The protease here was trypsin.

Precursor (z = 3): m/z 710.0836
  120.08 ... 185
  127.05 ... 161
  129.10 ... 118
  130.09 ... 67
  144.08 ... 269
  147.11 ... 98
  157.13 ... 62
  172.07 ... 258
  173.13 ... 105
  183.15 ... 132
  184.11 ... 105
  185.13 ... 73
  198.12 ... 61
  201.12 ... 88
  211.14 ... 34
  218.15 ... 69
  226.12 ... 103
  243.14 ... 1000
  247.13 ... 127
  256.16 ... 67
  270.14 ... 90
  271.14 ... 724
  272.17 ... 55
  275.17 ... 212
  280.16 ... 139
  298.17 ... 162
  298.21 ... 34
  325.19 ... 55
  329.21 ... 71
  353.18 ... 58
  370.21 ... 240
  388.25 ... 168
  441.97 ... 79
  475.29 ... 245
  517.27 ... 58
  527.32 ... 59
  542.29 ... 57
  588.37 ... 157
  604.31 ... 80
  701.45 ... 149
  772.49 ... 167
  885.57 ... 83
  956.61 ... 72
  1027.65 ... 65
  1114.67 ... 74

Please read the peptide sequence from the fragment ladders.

From precursor m/z 710.0836 and charge 3+, the neutral mass comes to 2127.229 Da.

y ions in order from the C-terminus, measured from water plus a proton (19.018):
y1 147.11: +128.09 = K
y2 218.15: +71.04 = A
y3 275.17: +57.02 = G
y4 388.25: +113.08 = L/I
y5 475.29: +87.04 = S
y6 588.37: +113.08 = L/I
y7 701.45: +113.08 = L/I
y8 772.49: +71.04 = A
y9 885.57: +113.08 = L/I
y10 956.61: +71.04 = A
y11 1027.65: +71.04 = A
y12 1114.67: +87.02 = S
MH+ minus the last y ion: 1013.57 = an unresolved gap

Beginning at a proton (1.007), read the b ions from the N-terminus:
b1 172.07: +171.06 = N with the terminal +57.02
b2 271.14: +99.07 = V
b3 370.21: +99.07 = V
b4 517.27: +147.06 = F
b5 604.31: +87.04 = S

Across the two ladders, b 604.31 to the complement of y 1114.67: 410.26 = an unresolved gap

What the steps support is [Carbamidomethyl]-NVVFS(410.26 Da)SAALALLSLGAK; they leave the rest open. I and L are not distinguished.

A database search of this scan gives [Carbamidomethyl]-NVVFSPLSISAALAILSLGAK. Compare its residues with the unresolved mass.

410.26: PLSI, 410.253 by calculation
Total: 2127.230 Da calculated, 2127.229 Da from the precursor.

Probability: 90%
Assigned peaks:
a2	243.14
b2	271.14
a1	144.08
b1	172.07
y5	475.29
b3	370.21
y3	275.17
imm F	120.08
y4	388.25
y8	772.49
SPL internal	298.17
y6	588.37
y7	701.45
SPL-H2O internal	280.16
PL-CO internal	183.15
y1-H2O	129.10
y1	147.11
y2-NH3	201.12
y9	885.57
b5	604.31
y12	1114.67
AL internal	185.13
y10	956.61
y2	218.15
y1-NH3	130.09
AAL internal	256.16
y11	1027.65
AL-CO internal	157.13
b3-NH3	353.18
b4	517.27
PL internal	211.14
LAI internal	298.21